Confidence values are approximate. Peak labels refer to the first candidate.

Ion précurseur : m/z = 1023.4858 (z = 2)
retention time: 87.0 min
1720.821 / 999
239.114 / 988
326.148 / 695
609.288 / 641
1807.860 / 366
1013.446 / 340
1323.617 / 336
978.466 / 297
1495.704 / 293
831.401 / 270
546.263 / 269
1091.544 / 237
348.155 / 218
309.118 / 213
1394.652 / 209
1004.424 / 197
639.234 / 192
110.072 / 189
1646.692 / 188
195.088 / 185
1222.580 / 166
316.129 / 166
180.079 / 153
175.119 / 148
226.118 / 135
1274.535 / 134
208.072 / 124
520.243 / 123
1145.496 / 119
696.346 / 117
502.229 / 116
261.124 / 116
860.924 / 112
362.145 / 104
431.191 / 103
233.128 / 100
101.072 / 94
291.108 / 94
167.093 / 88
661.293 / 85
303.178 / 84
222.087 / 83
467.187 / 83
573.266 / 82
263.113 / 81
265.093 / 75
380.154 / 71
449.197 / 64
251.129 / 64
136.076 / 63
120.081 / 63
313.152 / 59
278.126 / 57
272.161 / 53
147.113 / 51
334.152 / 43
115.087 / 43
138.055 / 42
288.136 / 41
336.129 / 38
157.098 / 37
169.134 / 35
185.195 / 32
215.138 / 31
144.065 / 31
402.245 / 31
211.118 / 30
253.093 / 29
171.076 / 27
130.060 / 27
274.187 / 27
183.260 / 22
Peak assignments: 101.072 is imm(Q); 110.072 is imm(H); 120.081 is imm(F); 175.119 is y_1; 211.118 is a_2; 226.118 is internal-PQ; 239.114 is b_2; 303.178 is y_3; 313.152 is internal-SPQ; 326.148 is b_3; 546.263 is y_5; 661.293 is y_6; 831.401 is y_8; 860.924 is y_16++; 978.466 is y_9; 1091.544 is y_10; 1222.580 is y_11; 1323.617 is y_12; 1394.652 is y_13; 1495.704 is y_14; 1720.821 is y_16; 1807.860 is y_17
Interpretation: THSPQTATMLFAVDNEAGR 0.99
Modified residues: none
Chemical formula: C86H136N26O30S
Explained intensity: 54%
Bonds covered: 13 of 18

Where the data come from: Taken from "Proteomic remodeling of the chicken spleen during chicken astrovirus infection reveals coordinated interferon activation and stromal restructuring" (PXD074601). The sample analysed here came from Gallus gallus. Conditions of this sample: strain: specific-pathogen-free White Leghorn; material: spleen; time: 4 days post-infection. Enzyme used for proteolysis: trypsin. The instrument in this experiment was Q Exactive.